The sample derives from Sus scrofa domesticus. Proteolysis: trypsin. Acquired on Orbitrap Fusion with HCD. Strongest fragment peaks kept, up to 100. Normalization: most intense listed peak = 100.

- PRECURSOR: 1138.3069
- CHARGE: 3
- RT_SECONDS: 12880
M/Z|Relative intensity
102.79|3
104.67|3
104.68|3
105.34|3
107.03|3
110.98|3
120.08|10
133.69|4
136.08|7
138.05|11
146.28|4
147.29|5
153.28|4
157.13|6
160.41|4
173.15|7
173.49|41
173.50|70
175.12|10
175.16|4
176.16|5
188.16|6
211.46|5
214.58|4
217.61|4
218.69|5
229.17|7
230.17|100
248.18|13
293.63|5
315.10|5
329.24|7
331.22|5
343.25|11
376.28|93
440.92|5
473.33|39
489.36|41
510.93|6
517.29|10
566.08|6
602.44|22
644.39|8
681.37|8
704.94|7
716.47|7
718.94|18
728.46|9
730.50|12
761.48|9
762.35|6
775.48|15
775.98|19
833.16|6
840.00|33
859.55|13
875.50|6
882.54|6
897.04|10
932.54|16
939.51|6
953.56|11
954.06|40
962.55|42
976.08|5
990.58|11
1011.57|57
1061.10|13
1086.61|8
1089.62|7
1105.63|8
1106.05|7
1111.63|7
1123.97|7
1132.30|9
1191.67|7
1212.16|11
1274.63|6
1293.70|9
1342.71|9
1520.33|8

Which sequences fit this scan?
  (+229.16)-EK(+229.16)SEFK(+229.16)LELDDVTSNMEQIIK(+229.16)	99%

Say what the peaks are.
376.28 (y1), 489.36 (y2), 602.44 (y3), 730.50 (y4), 859.55 (y5), 990.58 (y6), 1191.67 (y8), 716.47 (b2), 932.54 (b4), 718.94 (b6++), 775.48 (b7++), 840.00 (b8++), 954.06 (b10++), 1011.57 (b11++), 1061.10 (b12++), 1111.63 (b13++), 1212.16 (b15++), 1086.61 (y7-H2O), 331.22 (a1), 1132.30 (p-H2O+++), 120.08 (imm F), 230.17 (intact tag), 775.98 (b7++ isotope)